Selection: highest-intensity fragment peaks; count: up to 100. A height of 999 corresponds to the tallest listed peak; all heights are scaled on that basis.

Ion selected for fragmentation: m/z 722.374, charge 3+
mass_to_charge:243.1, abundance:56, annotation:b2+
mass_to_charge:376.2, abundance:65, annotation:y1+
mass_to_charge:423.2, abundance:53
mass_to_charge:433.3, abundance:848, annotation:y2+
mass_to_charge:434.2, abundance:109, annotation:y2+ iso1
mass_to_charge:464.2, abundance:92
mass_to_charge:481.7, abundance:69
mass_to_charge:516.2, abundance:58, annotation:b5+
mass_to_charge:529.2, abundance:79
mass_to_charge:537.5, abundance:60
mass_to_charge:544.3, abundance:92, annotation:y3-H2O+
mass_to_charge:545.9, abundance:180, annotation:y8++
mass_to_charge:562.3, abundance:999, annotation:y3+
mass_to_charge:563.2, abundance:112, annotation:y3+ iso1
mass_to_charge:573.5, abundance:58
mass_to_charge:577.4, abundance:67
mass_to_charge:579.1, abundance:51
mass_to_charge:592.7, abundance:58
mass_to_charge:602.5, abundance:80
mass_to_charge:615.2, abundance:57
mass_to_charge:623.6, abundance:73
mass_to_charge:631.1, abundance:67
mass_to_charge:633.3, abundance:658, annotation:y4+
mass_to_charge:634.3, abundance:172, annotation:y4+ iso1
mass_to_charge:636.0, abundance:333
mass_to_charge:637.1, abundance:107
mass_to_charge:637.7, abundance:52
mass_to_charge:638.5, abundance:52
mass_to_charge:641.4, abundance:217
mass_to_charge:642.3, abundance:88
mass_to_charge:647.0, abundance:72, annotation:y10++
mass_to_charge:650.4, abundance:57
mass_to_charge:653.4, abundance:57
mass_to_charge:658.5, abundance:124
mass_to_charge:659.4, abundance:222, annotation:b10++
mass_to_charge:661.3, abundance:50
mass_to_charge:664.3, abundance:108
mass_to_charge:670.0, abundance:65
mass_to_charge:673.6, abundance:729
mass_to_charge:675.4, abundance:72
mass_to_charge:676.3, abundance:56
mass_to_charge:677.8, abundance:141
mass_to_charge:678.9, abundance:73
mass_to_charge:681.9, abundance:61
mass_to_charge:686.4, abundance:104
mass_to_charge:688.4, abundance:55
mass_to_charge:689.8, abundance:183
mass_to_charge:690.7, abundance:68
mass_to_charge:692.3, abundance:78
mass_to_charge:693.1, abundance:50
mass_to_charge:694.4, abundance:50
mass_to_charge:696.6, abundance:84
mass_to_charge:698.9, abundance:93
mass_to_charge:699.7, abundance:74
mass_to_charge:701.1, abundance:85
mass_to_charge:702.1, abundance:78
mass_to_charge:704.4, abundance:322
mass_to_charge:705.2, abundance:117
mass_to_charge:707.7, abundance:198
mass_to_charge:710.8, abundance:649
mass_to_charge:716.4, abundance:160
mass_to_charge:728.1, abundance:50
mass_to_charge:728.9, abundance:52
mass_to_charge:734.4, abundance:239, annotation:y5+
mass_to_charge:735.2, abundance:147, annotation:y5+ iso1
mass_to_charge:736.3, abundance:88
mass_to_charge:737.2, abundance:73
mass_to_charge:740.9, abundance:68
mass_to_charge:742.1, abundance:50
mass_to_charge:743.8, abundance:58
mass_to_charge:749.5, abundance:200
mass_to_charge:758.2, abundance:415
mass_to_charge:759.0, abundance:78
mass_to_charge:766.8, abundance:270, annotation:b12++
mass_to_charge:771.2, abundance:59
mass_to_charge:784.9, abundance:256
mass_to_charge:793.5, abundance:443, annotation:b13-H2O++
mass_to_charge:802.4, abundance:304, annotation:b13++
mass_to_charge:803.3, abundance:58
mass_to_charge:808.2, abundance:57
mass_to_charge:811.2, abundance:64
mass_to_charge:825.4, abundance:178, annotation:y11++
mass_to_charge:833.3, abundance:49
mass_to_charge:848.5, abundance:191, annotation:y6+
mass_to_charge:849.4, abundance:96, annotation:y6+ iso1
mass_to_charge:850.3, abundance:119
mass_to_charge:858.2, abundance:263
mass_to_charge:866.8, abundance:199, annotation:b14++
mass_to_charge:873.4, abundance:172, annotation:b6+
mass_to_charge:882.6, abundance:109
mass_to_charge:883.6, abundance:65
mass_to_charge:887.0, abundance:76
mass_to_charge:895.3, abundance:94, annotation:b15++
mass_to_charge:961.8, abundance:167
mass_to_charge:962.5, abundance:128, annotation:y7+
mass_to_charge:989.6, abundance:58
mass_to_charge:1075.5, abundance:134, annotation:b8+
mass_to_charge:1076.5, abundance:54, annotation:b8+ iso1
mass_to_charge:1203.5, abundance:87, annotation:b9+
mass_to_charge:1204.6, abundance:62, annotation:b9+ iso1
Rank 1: LESADK(+229.16)SDQNNTAEGK(+229.16) [99%]
Formula: C83[13C]8H151N23[15N]2O35
Share of listed intensity explained: 44%
Cleavages seen: 11 of 15
Organism: Homo sapiens

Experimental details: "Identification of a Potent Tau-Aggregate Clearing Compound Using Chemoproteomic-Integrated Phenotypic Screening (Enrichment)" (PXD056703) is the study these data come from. The sample derives from Homo sapiens. Sample conditions: strain: SH-SY5Y; material: cell lysate; extract: streptavidin enrichment of probe-labelled proteins. Peptides were generated by digestion with trypsin. The instrument was Orbitrap Fusion Lumos, and the fragmentation method was CID. Fragment m/z values are accurate only to about 0.5.